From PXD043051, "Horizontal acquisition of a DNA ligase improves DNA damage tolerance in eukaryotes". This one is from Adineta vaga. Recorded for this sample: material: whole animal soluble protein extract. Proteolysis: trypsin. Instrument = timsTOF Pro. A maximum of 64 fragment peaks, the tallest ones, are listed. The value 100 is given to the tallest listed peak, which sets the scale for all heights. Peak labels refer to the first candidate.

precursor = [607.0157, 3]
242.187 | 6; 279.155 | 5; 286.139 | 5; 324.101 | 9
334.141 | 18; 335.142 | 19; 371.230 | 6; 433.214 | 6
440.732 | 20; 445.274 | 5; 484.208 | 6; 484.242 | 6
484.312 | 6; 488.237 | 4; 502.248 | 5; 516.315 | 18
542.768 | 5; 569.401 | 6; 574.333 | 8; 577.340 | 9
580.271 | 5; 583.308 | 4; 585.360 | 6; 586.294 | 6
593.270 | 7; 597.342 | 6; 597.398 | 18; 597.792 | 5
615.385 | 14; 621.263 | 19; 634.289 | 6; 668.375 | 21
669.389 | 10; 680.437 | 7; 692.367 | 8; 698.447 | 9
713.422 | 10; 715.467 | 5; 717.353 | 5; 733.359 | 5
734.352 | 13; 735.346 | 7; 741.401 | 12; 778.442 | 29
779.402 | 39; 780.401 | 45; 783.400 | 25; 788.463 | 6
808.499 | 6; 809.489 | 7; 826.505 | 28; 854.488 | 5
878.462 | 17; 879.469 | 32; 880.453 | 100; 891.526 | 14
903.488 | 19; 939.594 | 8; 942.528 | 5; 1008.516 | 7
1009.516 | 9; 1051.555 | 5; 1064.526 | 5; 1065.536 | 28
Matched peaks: 597.342 (y5) | 668.375 (y6) | 783.400 (y7) | 880.453 (y8) | 440.732 (y8++) | 242.187 (b2) | 371.230 (b3) | 484.312 (b4) | 597.398 (b5) | 698.447 (b6) | 826.505 (b7) | 939.594 (b8) | 680.437 (b6-H2O) | 808.499 (b7-H2O) | 809.489 (b7-NH3) | 569.401 (a5) | 484.208 (internal PDAAE) | 621.263 (internal PDAAEH)
Candidate peptides: {"LKEIITQIPDAAEHIK": "99%"}
Explained intensity: 37%
Backbone bonds with an ion: 10 of 15
From protein: Exocyst complex component 2 (XAT740_LOCUS2475, A0A813S6R1)
Peptide ends: one end was not made by the enzyme
Residues the ladder does not order: L1-K2, A12-K16